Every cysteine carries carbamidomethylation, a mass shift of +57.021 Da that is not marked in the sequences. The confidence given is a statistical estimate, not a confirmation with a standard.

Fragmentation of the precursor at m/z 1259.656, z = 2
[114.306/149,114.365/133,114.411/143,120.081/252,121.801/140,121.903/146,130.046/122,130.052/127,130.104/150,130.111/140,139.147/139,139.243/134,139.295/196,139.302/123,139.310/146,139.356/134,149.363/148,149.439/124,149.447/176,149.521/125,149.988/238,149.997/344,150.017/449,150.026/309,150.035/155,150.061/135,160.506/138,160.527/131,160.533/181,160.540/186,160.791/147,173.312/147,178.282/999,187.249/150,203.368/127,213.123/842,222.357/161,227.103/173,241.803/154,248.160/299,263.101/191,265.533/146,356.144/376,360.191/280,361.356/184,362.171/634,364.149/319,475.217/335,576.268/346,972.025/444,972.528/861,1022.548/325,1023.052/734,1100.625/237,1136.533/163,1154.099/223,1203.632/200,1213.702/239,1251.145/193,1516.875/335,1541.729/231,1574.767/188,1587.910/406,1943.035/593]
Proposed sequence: [Acetyl]-AVFDTPEEAFGVLRPVCVQLTK - good
Bond coverage: 10 of 21; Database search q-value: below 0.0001; Protein: TELO2-interacting protein 1 homolog (TTI1, O43156); Species: Homo sapiens; Observed mass: 2517.297 Da
Identified fragments:
- 248.160: y2
- 1100.625: y9
- 1213.702: y10
- 1516.875: y13
- 1587.910: y14
- 1943.035: y17
- 972.025: y17 2+
- 1022.548: y18 2+
- 213.123: b2
- 360.191: b3
- 475.217: b4
- 576.268: b5
- 1574.767: b14
- 1251.145: prec-NH3 2+
- 356.144: internal PEE
- 362.171: internal VFD
- 364.149: internal FDT
- 120.081: Imm-F
- 972.528: y17 2+ isotope
- 1023.052: y18 2+ isotope

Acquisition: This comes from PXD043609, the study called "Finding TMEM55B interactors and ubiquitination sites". Taxon: Homo sapiens. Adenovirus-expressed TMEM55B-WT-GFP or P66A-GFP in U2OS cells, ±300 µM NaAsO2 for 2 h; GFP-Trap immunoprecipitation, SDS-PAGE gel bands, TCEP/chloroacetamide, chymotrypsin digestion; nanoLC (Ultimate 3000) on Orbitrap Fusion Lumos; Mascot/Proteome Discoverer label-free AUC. The sample: strain: U2OS; material: cells; genotype: overexpression of TMEM55B-GFP; extract: GFP immunoprecipitation, gel bands. The fragmentation method was HCD, and the measurements were made on Orbitrap Fusion Lumos.